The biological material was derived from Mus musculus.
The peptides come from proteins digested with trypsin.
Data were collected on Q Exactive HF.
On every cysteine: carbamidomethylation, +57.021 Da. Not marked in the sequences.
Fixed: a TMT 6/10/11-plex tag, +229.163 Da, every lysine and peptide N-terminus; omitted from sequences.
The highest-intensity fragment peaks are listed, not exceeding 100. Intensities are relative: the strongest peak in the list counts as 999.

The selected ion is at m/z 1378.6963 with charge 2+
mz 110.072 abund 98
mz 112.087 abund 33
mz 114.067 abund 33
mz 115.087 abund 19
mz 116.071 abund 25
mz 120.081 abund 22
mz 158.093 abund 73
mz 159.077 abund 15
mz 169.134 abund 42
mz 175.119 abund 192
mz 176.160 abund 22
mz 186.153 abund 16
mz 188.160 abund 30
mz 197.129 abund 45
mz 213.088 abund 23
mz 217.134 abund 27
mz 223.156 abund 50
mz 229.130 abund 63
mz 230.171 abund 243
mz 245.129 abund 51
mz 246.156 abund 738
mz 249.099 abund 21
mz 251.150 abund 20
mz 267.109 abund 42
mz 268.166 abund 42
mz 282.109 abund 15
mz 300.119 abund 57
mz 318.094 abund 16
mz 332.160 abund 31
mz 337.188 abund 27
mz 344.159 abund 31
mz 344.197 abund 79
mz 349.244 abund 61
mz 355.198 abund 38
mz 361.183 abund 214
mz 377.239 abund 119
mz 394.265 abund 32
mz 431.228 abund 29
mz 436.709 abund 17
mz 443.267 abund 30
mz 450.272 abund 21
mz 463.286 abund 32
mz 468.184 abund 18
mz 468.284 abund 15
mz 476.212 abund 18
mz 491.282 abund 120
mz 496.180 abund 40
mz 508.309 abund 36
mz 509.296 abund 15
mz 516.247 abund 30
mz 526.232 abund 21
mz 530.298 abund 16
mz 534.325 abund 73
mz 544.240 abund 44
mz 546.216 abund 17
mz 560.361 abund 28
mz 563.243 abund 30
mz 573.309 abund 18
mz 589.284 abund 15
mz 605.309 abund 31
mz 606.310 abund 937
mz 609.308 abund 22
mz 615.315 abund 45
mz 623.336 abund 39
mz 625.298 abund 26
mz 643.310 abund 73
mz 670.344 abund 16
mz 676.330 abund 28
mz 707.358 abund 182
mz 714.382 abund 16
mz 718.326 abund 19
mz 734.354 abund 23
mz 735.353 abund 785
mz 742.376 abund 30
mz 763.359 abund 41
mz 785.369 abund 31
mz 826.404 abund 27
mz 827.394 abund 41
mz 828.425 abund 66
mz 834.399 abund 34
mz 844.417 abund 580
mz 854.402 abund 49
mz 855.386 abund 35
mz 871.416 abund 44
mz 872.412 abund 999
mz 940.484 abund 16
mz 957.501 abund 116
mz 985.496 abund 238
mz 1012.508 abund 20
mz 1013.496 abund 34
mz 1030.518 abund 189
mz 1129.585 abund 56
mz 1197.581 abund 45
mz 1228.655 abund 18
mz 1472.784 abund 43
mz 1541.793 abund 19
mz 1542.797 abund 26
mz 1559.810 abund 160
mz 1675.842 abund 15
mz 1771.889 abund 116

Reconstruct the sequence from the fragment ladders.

From precursor m/z 1378.6963 and charge 2+, the neutral mass comes to 2755.378 Da.

y series, C-terminal end first, starting from the mass of water plus a proton (19.018):
y1 175.119: +156.101 = R
y2 246.156: +71.037 = A
y3 361.183: +115.027 = D
y4 476.212: +115.029 = D
y5 563.243: +87.031 = S
y6 676.330: +113.087 = L/I
y7 763.359: +87.029 = S
y8 834.399: +71.040 = A
y10 1030.518: +196.119 = maybe P + V; order not shown
y11 1129.585: +99.067 = V
y12 1228.655: +99.070 = V
y14 1472.784: +244.129 = maybe F + P, or L/I + M; order not shown
y15 1559.810: +87.026 = S
y17 1771.889: +212.079 = maybe D + P; order not shown
Subtract the last y ion from the whole peptide (MH+): 984.50 = a gap that this step does not resolve

b-ion series, N-terminus onward, starting at 1.007 (a proton):
b1 377.239: +376.232 = F with the terminal +229.16
b2 491.282: +114.043 = N
b3 606.310: +115.028 = D
b4 735.353: +129.043 = E
b5 872.412: +137.059 = H
b6 985.496: +113.084 = L/I
b8 1197.581: +212.085 = maybe D + P; order not shown

Sequence with mass gaps: FNDEHL(212.085 Da)S(244.129 Da)VV(196.119 Da)ASLSDDAR. Read L as L or I.

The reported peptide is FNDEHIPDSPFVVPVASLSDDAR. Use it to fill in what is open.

212.085 = PD (calculated 212.080)
244.129 = PF (calculated 244.121)
196.119 = PV (calculated 196.121)
Peptide mass: 2755.366 Da (calculated).

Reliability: 0.99
Peak annotations: imm H at 110.072, imm R-NH3 at 112.087, imm F at 120.081, y1-NH3 at 158.093, internal AS at 159.077, internal VP-CO at 169.134, y1 at 175.119, internal VP at 197.129, internal PD at 213.088, internal PF-CO at 217.134, internal HI-CO at 223.156, y2-NH3 at 229.130, whole tag at 230.171, internal PF at 245.129, y2 at 246.156, internal EH-H2O at 249.099, internal HI at 251.150, internal EH at 267.109, internal PVA at 268.166, internal PDS-H2O at 282.109, internal PDS at 300.119, internal SDD at 318.094, internal SPF at 332.160, y3-NH3 at 344.159, internal PFV at 344.197, a1 at 349.244, internal PVAS at 355.198, y3 at 361.183, b1 at 377.239, internal SPFV at 431.228, internal PFVV at 443.267, a2 at 463.286, internal PVASL at 468.284, y4 at 476.212, b2 at 491.282, internal NDEH at 496.180, internal PDSPF at 544.240, y5-NH3 at 546.216, y5 at 563.243, b3-NH3 at 589.284, b3 at 606.310, internal PDSPFV at 643.310, y6 at 676.330, a4 at 707.358, b4-NH3 at 718.326, b4 at 735.353, y7 at 763.359, y8 at 834.399, a5 at 844.417, b5-H2O at 854.402, b5-NH3 at 855.386, b5 at 872.412, a6 at 957.501, b6 at 985.496, y10-H2O at 1012.508, y10-NH3 at 1013.496, y10 at 1030.518, y11 at 1129.585, b8 at 1197.581, y12 at 1228.655, y14 at 1472.784, y15-H2O at 1541.793, y15-H2O M+1 at 1542.797, y15 at 1559.810, y17 at 1771.889